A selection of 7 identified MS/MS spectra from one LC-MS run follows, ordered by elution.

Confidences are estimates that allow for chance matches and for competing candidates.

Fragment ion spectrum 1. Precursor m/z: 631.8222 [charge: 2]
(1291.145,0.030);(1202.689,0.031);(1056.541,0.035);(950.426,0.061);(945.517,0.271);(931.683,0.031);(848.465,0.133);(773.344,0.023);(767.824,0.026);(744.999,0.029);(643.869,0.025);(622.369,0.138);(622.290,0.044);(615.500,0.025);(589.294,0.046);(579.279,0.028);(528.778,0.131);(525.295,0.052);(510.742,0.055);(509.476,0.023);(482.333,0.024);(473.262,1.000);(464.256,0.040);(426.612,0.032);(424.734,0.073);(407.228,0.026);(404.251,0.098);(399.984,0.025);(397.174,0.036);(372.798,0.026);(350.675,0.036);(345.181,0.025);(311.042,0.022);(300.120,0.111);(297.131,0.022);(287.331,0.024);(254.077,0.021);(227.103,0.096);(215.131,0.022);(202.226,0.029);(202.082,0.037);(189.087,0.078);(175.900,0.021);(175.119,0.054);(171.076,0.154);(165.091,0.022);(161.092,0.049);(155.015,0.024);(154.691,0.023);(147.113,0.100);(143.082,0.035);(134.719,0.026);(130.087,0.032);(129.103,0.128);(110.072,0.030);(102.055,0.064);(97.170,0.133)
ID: STEPPEPAHAVK, probable, 90%
Calculated mass: 1261.6303 Da
Explained intensity: 67%
Bonds covered: 5 of 11
Neutral mass: 1261.630 Da
Ion assignments:
(1291.145,0.030) "?";(1202.689,0.031) "?";(1056.541,0.035) "y10-H2O";(950.426,0.061) "?";(945.517,0.271) "y9";(931.683,0.031) "?";(848.465,0.133) "y8";(773.344,0.023) "?";(767.824,0.026) "?";(744.999,0.029) "?";(643.869,0.025) "?";(622.369,0.138) "y6";(622.290,0.044) "?";(615.500,0.025) "?";(589.294,0.046) "?";(579.279,0.028) "?";(528.778,0.131) "y10-H2O++";(525.295,0.052) "?";(510.742,0.055) "?";(509.476,0.023) "?";(482.333,0.024) "?";(473.262,1.000) "y9++";(464.256,0.040) "y9-H2O++";(426.612,0.032) "?";(424.734,0.073) "y8++";(407.228,0.026) "?";(404.251,0.098) "?";(399.984,0.025) "?";(397.174,0.036) "b4-H2O";(372.798,0.026) "?";(350.675,0.036) "?";(345.181,0.025) "?";(311.042,0.022) "?";(300.120,0.111) "b3-H2O";(297.131,0.022) "?";(287.331,0.024) "?";(254.077,0.021) "?";(227.103,0.096) "EP internal";(215.131,0.022) "?";(202.226,0.029) "?";(202.082,0.037) "?";(189.087,0.078) "b2";(175.900,0.021) "?";(175.119,0.054) "?";(171.076,0.154) "b2-H2O";(165.091,0.022) "?";(161.092,0.049) "a2";(155.015,0.024) "?";(154.691,0.023) "?";(147.113,0.100) "y1";(143.082,0.035) "?";(134.719,0.026) "?";(130.087,0.032) "y1-NH3";(129.103,0.128) "y1-H2O";(110.072,0.030) "Imm-H";(102.055,0.064) "Imm-E";(97.170,0.133) "?"

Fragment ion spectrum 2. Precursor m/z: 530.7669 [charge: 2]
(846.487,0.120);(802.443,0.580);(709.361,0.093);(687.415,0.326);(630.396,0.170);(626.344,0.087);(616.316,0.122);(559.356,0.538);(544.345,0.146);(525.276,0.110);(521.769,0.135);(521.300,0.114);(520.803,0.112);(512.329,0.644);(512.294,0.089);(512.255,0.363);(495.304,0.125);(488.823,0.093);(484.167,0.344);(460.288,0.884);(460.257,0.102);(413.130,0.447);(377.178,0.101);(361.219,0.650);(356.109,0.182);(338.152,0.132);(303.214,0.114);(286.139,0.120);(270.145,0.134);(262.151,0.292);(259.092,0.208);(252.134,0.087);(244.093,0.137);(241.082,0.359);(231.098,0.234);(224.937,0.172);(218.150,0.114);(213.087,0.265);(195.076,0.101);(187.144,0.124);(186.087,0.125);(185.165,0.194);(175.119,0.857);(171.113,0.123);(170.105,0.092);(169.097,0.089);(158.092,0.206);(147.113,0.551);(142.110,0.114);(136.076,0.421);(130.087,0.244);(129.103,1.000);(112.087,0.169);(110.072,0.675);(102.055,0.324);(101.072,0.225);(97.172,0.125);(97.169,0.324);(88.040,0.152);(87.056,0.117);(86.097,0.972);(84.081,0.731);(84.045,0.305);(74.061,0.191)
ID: EEDGAVVSVR, secure, 99%
Calculated mass: 1059.5197 Da
Explained intensity: 40%
Bonds covered: 7 of 9
Source protein: Phosphoribosylformylglycinamidine synthase (Pfas, P35421)
Neutral mass: 1059.519 Da
Ion assignments:
(846.487,0.120) "?";(802.443,0.580) "y8";(709.361,0.093) "?";(687.415,0.326) "y7";(630.396,0.170) "y6";(626.344,0.087) "?";(616.316,0.122) "?";(559.356,0.538) "y5";(544.345,0.146) "?";(525.276,0.110) "?";(521.769,0.135) "?";(521.300,0.114) "?";(520.803,0.112) "?";(512.329,0.644) "?";(512.294,0.089) "?";(512.255,0.363) "?";(495.304,0.125) "?";(488.823,0.093) "?";(484.167,0.344) "b5-H2O";(460.288,0.884) "y4";(460.257,0.102) "?";(413.130,0.447) "b4-H2O";(377.178,0.101) "?";(361.219,0.650) "y3";(356.109,0.182) "b3-H2O";(338.152,0.132) "?";(303.214,0.114) "?";(286.139,0.120) "?";(270.145,0.134) "?";(262.151,0.292) "?";(259.092,0.208) "b2";(252.134,0.087) "?";(244.093,0.137) "DGA internal";(241.082,0.359) "b2-H2O";(231.098,0.234) "a2";(224.937,0.172) "?";(218.150,0.114) "?";(213.087,0.265) "?";(195.076,0.101) "?";(187.144,0.124) "?";(186.087,0.125) "?";(185.165,0.194) "?";(175.119,0.857) "y1";(171.113,0.123) "?";(170.105,0.092) "?";(169.097,0.089) "?";(158.092,0.206) "y1-NH3";(147.113,0.551) "?";(142.110,0.114) "?";(136.076,0.421) "?";(130.087,0.244) "?";(129.103,1.000) "?";(112.087,0.169) "Imm-R-NH3";(110.072,0.675) "?";(102.055,0.324) "a1";(101.072,0.225) "?";(97.172,0.125) "?";(97.169,0.324) "?";(88.040,0.152) "Imm-D";(87.056,0.117) "?";(86.097,0.972) "?";(84.081,0.731) "?";(84.045,0.305) "Imm-E-H2O";(74.061,0.191) "?"

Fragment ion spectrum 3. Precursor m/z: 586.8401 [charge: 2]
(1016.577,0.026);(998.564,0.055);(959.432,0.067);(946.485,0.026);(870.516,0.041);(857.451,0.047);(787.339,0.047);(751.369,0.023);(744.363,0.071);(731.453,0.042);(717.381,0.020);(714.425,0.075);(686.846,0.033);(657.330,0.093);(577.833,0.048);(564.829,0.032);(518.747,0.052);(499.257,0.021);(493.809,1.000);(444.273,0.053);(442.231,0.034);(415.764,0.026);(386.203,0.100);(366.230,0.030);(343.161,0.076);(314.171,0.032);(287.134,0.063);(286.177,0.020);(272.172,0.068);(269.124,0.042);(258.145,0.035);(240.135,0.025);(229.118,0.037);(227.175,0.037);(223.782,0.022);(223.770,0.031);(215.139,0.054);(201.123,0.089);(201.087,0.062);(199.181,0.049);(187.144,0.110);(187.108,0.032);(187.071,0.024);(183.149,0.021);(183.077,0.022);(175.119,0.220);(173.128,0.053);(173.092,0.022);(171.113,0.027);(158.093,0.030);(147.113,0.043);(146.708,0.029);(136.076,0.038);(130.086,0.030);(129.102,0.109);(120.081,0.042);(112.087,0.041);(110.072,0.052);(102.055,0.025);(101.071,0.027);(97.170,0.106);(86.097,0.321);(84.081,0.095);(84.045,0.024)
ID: ADVGVTLSVRR, secure, 98%
Calculated mass: 1171.6673 Da
Explained intensity: 57%
Bonds covered: 5 of 10
Source protein: RNA helicase aquarius (salsa, Q7KSN8)
Neutral mass: 1171.666 Da
Ion assignments:
(1016.577,0.026) "?";(998.564,0.055) "b10";(959.432,0.067) "?";(946.485,0.026) "?";(870.516,0.041) "y8-NH3";(857.451,0.047) "?";(787.339,0.047) "?";(751.369,0.023) "?";(744.363,0.071) "?";(731.453,0.042) "y6";(717.381,0.020) "?";(714.425,0.075) "y6-NH3";(686.846,0.033) "?";(657.330,0.093) "?";(577.833,0.048) "prec-H2O++";(564.829,0.032) "?";(518.747,0.052) "?";(499.257,0.021) "?";(493.809,1.000) "y9++";(444.273,0.053) "y8++";(442.231,0.034) "b5";(415.764,0.026) "y7++";(386.203,0.100) "?";(366.230,0.030) "y6++";(343.161,0.076) "b4";(314.171,0.032) "?";(287.134,0.063) "?";(286.177,0.020) "?";(272.172,0.068) "?";(269.124,0.042) "?";(258.145,0.035) "a3";(240.135,0.025) "?";(229.118,0.037) "?";(227.175,0.037) "?";(223.782,0.022) "?";(223.770,0.031) "?";(215.139,0.054) "TL internal";(201.123,0.089) "VT internal";(201.087,0.062) "?";(199.181,0.049) "?";(187.144,0.110) "TL-CO internal";(187.108,0.032) "SV internal";(187.071,0.024) "b2";(183.149,0.021) "?";(183.077,0.022) "?";(175.119,0.220) "y1";(173.128,0.053) "VT-CO internal";(173.092,0.022) "?";(171.113,0.027) "?";(158.093,0.030) "y1-NH3";(147.113,0.043) "?";(146.708,0.029) "?";(136.076,0.038) "?";(130.086,0.030) "?";(129.102,0.109) "?";(120.081,0.042) "?";(112.087,0.041) "Imm-R-NH3";(110.072,0.052) "?";(102.055,0.025) "?";(101.071,0.027) "?";(97.170,0.106) "?";(86.097,0.321) "Imm-L/I";(84.081,0.095) "?";(84.045,0.024) "?"

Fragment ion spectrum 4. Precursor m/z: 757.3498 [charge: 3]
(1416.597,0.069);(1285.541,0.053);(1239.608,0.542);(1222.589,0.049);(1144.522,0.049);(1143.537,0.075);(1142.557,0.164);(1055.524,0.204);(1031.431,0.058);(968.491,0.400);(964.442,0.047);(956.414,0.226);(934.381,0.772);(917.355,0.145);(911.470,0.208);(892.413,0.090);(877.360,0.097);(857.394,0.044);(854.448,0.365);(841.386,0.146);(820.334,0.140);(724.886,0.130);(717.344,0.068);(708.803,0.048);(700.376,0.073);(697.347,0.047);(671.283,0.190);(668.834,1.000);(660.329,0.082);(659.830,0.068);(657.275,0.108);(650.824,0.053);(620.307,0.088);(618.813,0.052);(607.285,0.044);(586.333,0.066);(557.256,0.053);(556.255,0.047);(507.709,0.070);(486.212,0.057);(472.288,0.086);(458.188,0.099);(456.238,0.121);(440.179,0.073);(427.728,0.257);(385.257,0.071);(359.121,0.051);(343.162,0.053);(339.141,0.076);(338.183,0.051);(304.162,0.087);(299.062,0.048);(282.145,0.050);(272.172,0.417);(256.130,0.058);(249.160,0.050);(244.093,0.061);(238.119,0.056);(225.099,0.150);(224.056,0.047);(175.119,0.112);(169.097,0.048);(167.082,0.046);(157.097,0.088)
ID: SHNFGNYGGPPSSGGPGNNSLPR, secure, 99%
Calculated mass: 2269.0261 Da
Explained intensity: 76%
Bonds covered: 19 of 22
Source protein: Protein encore (enc, Q8MSX1)
Neutral mass: 2269.028 Da
Ion assignments:
(1416.597,0.069) "b15";(1285.541,0.053) "?";(1239.608,0.542) "y13";(1222.589,0.049) "y13-NH3";(1144.522,0.049) "?";(1143.537,0.075) "?";(1142.557,0.164) "y12";(1055.524,0.204) "y11";(1031.431,0.058) "b10";(968.491,0.400) "y10";(964.442,0.047) "?";(956.414,0.226) "?";(934.381,0.772) "b9";(917.355,0.145) "b9-NH3";(911.470,0.208) "y9";(892.413,0.090) "?";(877.360,0.097) "b8";(857.394,0.044) "?";(854.448,0.365) "y8";(841.386,0.146) "?";(820.334,0.140) "b7";(724.886,0.130) "?";(717.344,0.068) "y16-NH3++";(708.803,0.048) "b15++";(700.376,0.073) "y6";(697.347,0.047) "y15++";(671.283,0.190) "b14-H2O++";(668.834,1.000) "y14++";(660.329,0.082) "y14-H2O++ 13C";(659.830,0.068) "y14-H2O++";(657.275,0.108) "b6";(650.824,0.053) "?";(620.307,0.088) "y13++";(618.813,0.052) "?";(607.285,0.044) "?";(586.333,0.066) "y5";(557.256,0.053) "?";(556.255,0.047) "?";(507.709,0.070) "b10-NH3++";(486.212,0.057) "b4";(472.288,0.086) "y4";(458.188,0.099) "?";(456.238,0.121) "y9++";(440.179,0.073) "?";(427.728,0.257) "y8++";(385.257,0.071) "y3";(359.121,0.051) "?";(343.162,0.053) "?";(339.141,0.076) "b3";(338.183,0.051) "?";(304.162,0.087) "?";(299.062,0.048) "?";(282.145,0.050) "PPS internal";(272.172,0.417) "y2";(256.130,0.058) "?";(249.160,0.050) "?";(244.093,0.061) "?";(238.119,0.056) "?";(225.099,0.150) "b2";(224.056,0.047) "?";(175.119,0.112) "y1";(169.097,0.048) "?";(167.082,0.046) "?";(157.097,0.088) "?"

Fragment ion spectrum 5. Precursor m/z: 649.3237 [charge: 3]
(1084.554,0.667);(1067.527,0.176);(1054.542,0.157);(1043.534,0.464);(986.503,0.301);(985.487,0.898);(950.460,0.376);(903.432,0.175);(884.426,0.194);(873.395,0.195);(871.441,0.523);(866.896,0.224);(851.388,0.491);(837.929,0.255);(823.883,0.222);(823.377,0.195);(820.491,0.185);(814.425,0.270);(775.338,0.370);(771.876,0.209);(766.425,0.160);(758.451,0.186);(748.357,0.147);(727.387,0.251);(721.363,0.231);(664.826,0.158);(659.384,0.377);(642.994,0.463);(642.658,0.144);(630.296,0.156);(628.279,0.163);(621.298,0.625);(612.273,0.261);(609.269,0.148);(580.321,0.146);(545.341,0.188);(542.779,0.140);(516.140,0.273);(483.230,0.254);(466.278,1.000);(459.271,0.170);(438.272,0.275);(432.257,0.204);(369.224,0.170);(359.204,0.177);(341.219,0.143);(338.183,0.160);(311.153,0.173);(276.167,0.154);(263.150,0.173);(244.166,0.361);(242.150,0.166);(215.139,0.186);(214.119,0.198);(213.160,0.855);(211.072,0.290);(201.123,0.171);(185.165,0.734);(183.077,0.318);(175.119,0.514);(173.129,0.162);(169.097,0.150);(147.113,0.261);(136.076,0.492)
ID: RNPDEYKGC[Nethylmaleimide]VNLAVSR, secure, 99%
Calculated mass: 1944.9476 Da
Explained intensity: 20%
Bonds covered: 10 of 15
Neutral mass: 1944.949 Da
Ion assignments:
(1084.554,0.667) "?";(1067.527,0.176) "?";(1054.542,0.157) "?";(1043.534,0.464) "y9";(986.503,0.301) "y8";(985.487,0.898) "?";(950.460,0.376) "?";(903.432,0.175) "b7";(884.426,0.194) "?";(873.395,0.195) "?";(871.441,0.523) "?";(866.896,0.224) "?";(851.388,0.491) "?";(837.929,0.255) "?";(823.883,0.222) "?";(823.377,0.195) "?";(820.491,0.185) "?";(814.425,0.270) "?";(775.338,0.370) "b6";(771.876,0.209) "?";(766.425,0.160) "?";(758.451,0.186) "y7";(748.357,0.147) "?";(727.387,0.251) "?";(721.363,0.231) "?";(664.826,0.158) "?";(659.384,0.377) "y6";(642.994,0.463) "?";(642.658,0.144) "?";(630.296,0.156) "?";(628.279,0.163) "?";(621.298,0.625) "?";(612.273,0.261) "b5";(609.269,0.148) "?";(580.321,0.146) "?";(545.341,0.188) "y5";(542.779,0.140) "?";(516.140,0.273) "?";(483.230,0.254) "b4";(466.278,1.000) "?";(459.271,0.170) "?";(438.272,0.275) "?";(432.257,0.204) "y4";(369.224,0.170) "?";(359.204,0.177) "?";(341.219,0.143) "?";(338.183,0.160) "?";(311.153,0.173) "?";(276.167,0.154) "?";(263.150,0.173) "?";(244.166,0.361) "?";(242.150,0.166) "?";(215.139,0.186) "?";(214.119,0.198) "?";(213.160,0.855) "?";(211.072,0.290) "?";(201.123,0.171) "?";(185.165,0.734) "?";(183.077,0.318) "?";(175.119,0.514) "y1";(173.129,0.162) "?";(169.097,0.150) "?";(147.113,0.261) "?";(136.076,0.492) "Imm-Y"

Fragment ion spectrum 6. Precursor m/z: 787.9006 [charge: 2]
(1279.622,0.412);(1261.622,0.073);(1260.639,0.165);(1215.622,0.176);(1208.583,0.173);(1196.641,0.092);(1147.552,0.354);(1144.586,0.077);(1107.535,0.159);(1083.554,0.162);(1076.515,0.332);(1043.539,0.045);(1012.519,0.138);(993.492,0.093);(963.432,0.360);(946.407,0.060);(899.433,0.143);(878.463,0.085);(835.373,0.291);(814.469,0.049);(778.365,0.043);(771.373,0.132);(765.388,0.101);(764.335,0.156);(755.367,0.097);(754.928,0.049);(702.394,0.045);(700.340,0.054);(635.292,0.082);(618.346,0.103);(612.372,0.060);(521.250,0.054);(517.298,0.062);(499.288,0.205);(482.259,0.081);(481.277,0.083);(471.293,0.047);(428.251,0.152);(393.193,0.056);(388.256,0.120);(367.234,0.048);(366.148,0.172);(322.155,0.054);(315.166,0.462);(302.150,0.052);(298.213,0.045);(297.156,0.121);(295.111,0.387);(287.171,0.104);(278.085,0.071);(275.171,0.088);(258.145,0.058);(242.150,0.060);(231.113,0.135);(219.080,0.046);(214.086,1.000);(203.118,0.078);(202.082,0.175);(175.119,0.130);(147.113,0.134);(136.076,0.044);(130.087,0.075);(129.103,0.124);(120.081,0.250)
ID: NSLLALQAENQAM[Oxidation]R, secure, 99%
Calculated mass: 1573.7882 Da
Explained intensity: 48%
Bonds covered: 12 of 13
Neutral mass: 1573.787 Da
Ion assignments:
(1279.622,0.412) "?";(1261.622,0.073) "?";(1260.639,0.165) "y11";(1215.622,0.176) "?";(1208.583,0.173) "?";(1196.641,0.092) "y11-CH4SO";(1147.552,0.354) "y10";(1144.586,0.077) "?";(1107.535,0.159) "?";(1083.554,0.162) "y10-CH4SO";(1076.515,0.332) "y9";(1043.539,0.045) "?";(1012.519,0.138) "y9-CH4SO";(993.492,0.093) "?";(963.432,0.360) "y8";(946.407,0.060) "y8-NH3";(899.433,0.143) "y8-CH4SO";(878.463,0.085) "?";(835.373,0.291) "y7";(814.469,0.049) "?";(778.365,0.043) "?";(771.373,0.132) "y7-CH4SO";(765.388,0.101) "?";(764.335,0.156) "y6";(755.367,0.097) "?";(754.928,0.049) "?";(702.394,0.045) "?";(700.340,0.054) "y6-CH4SO";(635.292,0.082) "y5";(618.346,0.103) "?";(612.372,0.060) "b6";(521.250,0.054) "y4";(517.298,0.062) "?";(499.288,0.205) "b5";(482.259,0.081) "b5-NH3";(481.277,0.083) "b5-H2O";(471.293,0.047) "a5";(428.251,0.152) "b4";(393.193,0.056) "y3";(388.256,0.120) "?";(367.234,0.048) "?";(366.148,0.172) "?";(322.155,0.054) "y2";(315.166,0.462) "b3";(302.150,0.052) "?";(298.213,0.045) "LLA internal";(297.156,0.121) "b3-H2O";(295.111,0.387) "?";(287.171,0.104) "a3";(278.085,0.071) "?";(275.171,0.088) "?";(258.145,0.058) "?";(242.150,0.060) "?";(231.113,0.135) "?";(219.080,0.046) "?";(214.086,1.000) "?";(203.118,0.078) "?";(202.082,0.175) "b2";(175.119,0.130) "y1";(147.113,0.134) "?";(136.076,0.044) "?";(130.087,0.075) "?";(129.103,0.124) "?";(120.081,0.250) "?"
Probable co-eluting peptide: FM[Oxidation]ATNDLM[Oxidation]TELQK, 2+, precursor 787.37. Ions: 147.113 is y1 | 275.171 is y2 | 295.111 is b2 | 366.148 is b3 | 388.256 is y3 | 517.298 is y4 | 618.346 is y5 | 878.463 is y7 | 993.492 is y8 | 1107.535 is y9 | 1208.583 is y10 | 1279.622 is y11

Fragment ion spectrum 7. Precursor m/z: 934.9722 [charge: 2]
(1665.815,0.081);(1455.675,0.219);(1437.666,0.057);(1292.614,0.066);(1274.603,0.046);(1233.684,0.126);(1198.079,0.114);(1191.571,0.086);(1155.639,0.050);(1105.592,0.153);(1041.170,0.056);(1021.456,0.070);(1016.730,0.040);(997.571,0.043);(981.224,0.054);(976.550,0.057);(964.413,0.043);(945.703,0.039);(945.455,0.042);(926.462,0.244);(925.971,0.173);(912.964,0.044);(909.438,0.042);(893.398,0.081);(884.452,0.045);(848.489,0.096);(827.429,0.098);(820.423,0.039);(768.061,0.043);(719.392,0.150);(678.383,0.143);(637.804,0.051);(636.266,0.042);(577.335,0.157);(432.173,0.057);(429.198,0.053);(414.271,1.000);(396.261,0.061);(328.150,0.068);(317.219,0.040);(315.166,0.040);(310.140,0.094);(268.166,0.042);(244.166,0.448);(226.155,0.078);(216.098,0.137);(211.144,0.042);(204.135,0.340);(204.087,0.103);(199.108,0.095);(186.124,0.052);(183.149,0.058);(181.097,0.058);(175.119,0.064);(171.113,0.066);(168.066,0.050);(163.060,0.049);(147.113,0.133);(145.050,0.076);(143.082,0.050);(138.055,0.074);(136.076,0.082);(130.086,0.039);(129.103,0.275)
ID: TNTDGFKEQGITYPIGK, secure, 99%
Calculated mass: 1867.9316 Da
Explained intensity: 69%
Bonds covered: 13 of 16
Neutral mass: 1867.930 Da
Ion assignments:
(1665.815,0.081) "b15";(1455.675,0.219) "b13";(1437.666,0.057) "b13-H2O";(1292.614,0.066) "b12";(1274.603,0.046) "b12-H2O";(1233.684,0.126) "y11";(1198.079,0.114) "?";(1191.571,0.086) "b11";(1155.639,0.050) "?";(1105.592,0.153) "y10";(1041.170,0.056) "?";(1021.456,0.070) "b9";(1016.730,0.040) "?";(997.571,0.043) "?";(981.224,0.054) "?";(976.550,0.057) "y9";(964.413,0.043) "?";(945.703,0.039) "?";(945.455,0.042) "?";(926.462,0.244) "prec-NH3++";(925.971,0.173) "prec-H2O++";(912.964,0.044) "?";(909.438,0.042) "?";(893.398,0.081) "b8";(884.452,0.045) "y16++";(848.489,0.096) "y8";(827.429,0.098) "y15++";(820.423,0.039) "?";(768.061,0.043) "?";(719.392,0.150) "y13++";(678.383,0.143) "y6";(637.804,0.051) "b12-H2O++";(636.266,0.042) "b6";(577.335,0.157) "y5";(432.173,0.057) "b4";(429.198,0.053) "?";(414.271,1.000) "y4";(396.261,0.061) "y4-H2O";(328.150,0.068) "?";(317.219,0.040) "y3";(315.166,0.040) "?";(310.140,0.094) "?";(268.166,0.042) "PIG internal";(244.166,0.448) "?";(226.155,0.078) "?";(216.098,0.137) "b2";(211.144,0.042) "PI internal";(204.135,0.340) "y2";(204.087,0.103) "?";(199.108,0.095) "?";(186.124,0.052) "y2-H2O";(183.149,0.058) "PI-CO internal";(181.097,0.058) "?";(175.119,0.064) "?";(171.113,0.066) "GI internal";(168.066,0.050) "?";(163.060,0.049) "?";(147.113,0.133) "y1";(145.050,0.076) "?";(143.082,0.050) "?";(138.055,0.074) "?";(136.076,0.082) "Imm-Y";(130.086,0.039) "y1-NH3";(129.103,0.275) "y1-H2O"

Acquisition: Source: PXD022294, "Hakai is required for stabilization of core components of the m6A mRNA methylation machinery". Source species: Drosophila melanogaster. The sample: strain: S2R+; material: cells; genotype: control knockdown (lacZ dsRNA). Enzymatic digestion was performed using trypsin. Precursors were fragmented using HCD; instrument: Q Exactive Plus.